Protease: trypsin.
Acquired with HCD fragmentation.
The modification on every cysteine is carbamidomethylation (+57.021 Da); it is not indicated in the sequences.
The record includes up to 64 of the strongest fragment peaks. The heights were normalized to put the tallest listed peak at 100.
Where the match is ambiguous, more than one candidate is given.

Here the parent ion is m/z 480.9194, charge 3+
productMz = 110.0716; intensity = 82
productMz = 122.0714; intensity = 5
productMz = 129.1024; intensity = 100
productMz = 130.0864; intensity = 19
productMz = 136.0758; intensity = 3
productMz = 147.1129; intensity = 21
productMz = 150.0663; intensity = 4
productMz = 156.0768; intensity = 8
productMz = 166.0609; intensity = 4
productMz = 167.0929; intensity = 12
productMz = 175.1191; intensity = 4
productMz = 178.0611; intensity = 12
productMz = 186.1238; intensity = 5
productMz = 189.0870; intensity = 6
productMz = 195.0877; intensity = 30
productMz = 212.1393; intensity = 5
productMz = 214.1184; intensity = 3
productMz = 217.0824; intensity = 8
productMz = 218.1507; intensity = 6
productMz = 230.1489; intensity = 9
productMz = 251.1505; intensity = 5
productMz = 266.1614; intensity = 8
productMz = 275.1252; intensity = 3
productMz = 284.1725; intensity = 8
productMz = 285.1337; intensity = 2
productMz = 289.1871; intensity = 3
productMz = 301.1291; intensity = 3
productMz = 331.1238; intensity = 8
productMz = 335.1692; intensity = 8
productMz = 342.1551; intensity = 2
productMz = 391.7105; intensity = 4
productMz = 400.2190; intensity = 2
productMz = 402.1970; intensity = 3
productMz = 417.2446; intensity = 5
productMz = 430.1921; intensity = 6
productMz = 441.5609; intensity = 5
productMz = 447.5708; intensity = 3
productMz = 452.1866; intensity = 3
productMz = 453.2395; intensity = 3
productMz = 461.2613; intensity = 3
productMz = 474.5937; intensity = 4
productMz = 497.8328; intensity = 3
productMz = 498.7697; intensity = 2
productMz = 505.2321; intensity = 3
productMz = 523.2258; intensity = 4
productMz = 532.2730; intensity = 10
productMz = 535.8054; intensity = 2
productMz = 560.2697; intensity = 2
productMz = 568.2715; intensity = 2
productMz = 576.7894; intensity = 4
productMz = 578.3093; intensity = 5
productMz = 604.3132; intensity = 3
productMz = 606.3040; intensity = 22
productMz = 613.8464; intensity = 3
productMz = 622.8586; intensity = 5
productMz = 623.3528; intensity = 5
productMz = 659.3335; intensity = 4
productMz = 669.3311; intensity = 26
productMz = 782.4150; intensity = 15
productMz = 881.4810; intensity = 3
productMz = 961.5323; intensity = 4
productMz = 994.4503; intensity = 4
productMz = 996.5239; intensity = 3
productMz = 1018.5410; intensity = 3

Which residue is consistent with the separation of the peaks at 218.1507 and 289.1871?
A difference of 71.0364 is observed; it matches alanine (A), residue mass 71.0371.

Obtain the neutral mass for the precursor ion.
Using (m/z − 1.00728) × 3, the mass is 1439.736 Da.

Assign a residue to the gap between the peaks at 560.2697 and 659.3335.
Gap of 99.0638 observed, consistent with residue mass 99.0684 for valine (V).

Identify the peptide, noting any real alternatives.
TKSENVLHDQAAK
Confidence: 99%
Not ruled out: none close

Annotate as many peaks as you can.
Imm-H = 110.0716 | y1-H2O = 129.1024 | y1-NH3 = 130.0864 | y1 = 147.1129 | internal NV-CO = 186.1238 | internal SE-CO = 189.0870 | b2-H2O = 212.1393 | internal NV = 214.1184 | internal SE = 217.0824 | y2 = 218.1507 | b2 = 230.1489 | internal LH = 251.1505 | y3 = 289.1871 | internal SEN = 331.1238 | y6^2+ = 335.1692 | y7^2+ = 391.7105 | y4-NH3 = 400.2190 | y4 = 417.2446 | internal SENV = 430.1921 | internal HDQA = 452.1866 | y5 = 532.2730 | b5 = 560.2697 | b10-NH3^2+ = 568.2715 | b10^2+ = 576.7894 | y11^2+ = 606.3040 | b6 = 659.3335 | y6 = 669.3311 | y7 = 782.4150 | y8 = 881.4810

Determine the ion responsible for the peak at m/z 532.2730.
m/z 532.2730 is assigned as y5, that is, the last 5 residues (DQAAK), charge 1+.